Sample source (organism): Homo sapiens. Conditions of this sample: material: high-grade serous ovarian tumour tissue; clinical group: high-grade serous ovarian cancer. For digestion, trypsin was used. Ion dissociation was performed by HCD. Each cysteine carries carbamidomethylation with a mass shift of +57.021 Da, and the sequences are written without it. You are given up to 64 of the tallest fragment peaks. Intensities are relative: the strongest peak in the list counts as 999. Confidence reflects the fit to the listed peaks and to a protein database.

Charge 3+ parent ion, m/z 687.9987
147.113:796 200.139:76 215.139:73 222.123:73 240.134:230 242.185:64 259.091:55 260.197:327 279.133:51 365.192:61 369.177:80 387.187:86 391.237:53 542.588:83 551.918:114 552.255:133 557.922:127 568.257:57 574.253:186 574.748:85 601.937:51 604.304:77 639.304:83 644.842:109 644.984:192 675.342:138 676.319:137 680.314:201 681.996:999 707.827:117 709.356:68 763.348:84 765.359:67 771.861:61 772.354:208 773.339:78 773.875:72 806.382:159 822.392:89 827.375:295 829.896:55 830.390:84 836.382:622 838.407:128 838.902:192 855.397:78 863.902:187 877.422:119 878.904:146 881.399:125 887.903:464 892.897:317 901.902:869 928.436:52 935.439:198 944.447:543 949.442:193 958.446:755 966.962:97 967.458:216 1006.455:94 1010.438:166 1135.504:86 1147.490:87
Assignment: EKEEEEQRRAEEQMLK
Conf.: 99%
PTMs: none
Calculated monoisotopic mass: 2060.9797 Da
Error: -2.6 ppm
Matched intensity: 58%
Cleavages seen: 8 of 15
From protein: Eukaryotic translation initiation factor 3 subunit A (EIF3A, Q14152)
Protein positions: 809-824
Observed mass: 2060.974 Da
Order taken from the database: K2-E3, Q7-E11
Peaks accounted for:
m/z 681.996: precursor-H2O³⁺
m/z 901.902: b14²⁺
m/z 147.113: y1
m/z 958.446: b15²⁺
m/z 836.382: b13²⁺
m/z 260.197: y2
m/z 892.897: b14-H2O²⁺
m/z 827.375: b13-H2O²⁺
m/z 240.134: b2-H2O
m/z 772.354: b12²⁺
m/z 949.442: b15-H2O²⁺
m/z 644.984: y15³⁺
m/z 838.902: y13²⁺+i
m/z 838.407: y13²⁺
m/z 707.827: b11²⁺
m/z 644.842: y10²⁺
m/z 387.187: b3
m/z 763.348: b12-H2O²⁺
m/z 830.390: y13-NH3²⁺+i
m/z 369.177: b3-H2O
m/z 242.185: y2-H2O
m/z 829.896: y13-NH3²⁺
m/z 259.091: int(EE)
m/z 391.237: y3